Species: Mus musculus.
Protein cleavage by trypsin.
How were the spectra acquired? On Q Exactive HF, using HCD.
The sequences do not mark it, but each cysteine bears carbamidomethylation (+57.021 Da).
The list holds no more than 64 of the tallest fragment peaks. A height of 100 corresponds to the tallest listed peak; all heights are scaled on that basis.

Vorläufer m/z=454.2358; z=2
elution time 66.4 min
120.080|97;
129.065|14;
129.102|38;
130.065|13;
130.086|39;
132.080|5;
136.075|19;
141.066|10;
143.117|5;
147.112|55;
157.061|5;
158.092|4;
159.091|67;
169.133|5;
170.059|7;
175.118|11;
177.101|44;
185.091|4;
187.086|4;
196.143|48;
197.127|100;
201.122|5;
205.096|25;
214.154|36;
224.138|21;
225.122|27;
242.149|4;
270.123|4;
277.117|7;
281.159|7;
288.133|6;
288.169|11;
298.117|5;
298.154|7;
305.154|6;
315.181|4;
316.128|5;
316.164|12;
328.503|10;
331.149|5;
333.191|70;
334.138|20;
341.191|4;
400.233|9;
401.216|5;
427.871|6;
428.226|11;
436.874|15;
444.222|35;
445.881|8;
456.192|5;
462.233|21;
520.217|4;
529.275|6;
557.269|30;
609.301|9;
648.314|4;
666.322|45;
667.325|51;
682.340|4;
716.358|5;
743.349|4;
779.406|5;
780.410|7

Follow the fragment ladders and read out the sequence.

With a charge of 2+, the precursor at m/z 454.2358 amounts to 906.457 Da as a neutral molecule.

Reading the y ions from the C-terminus, with water plus a proton (19.018) as the start:
y1 147.112: +128.094 = K
y2 333.191: +186.079 = W
y3 462.233: +129.042 = E
y4 609.301: +147.068 = F
y5 666.322: +57.021 = G
y6 779.406: +113.084 = L/I
From the end of the y ladder to the whole peptide (MH+): 128.06 = Q

Result: QLGFEWK, 906.460 Da (calculated). Caveat: nothing in these steps tells L from I.

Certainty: 0.99
Peaks accounted for:
y1 147.11
y2 333.19
y3 462.23
y4 609.30
y4^2+ 305.15
y5 666.32
y6 779.41
b2 242.15
y1-H2O 129.10
y1-NH3 130.09
y2-H2O 315.18
y2-NH3 316.16
y3-H2O 444.22
y5-H2O 648.31
b2-H2O 224.14
b2-NH3 225.12
b3-H2O 281.16
b4-H2O 428.23
b5-H2O 557.27
b6-H2O 743.35
a2 214.15
int(GF-CO) 177.10
int(GF) 205.10
int(FE) 277.12
int(EW-CO) 288.13
int(EW-H2O) 298.12
int(EW) 316.13
int(GFE) 334.14
int(GFEW) 520.22
F immonium 120.08
W immonium 159.09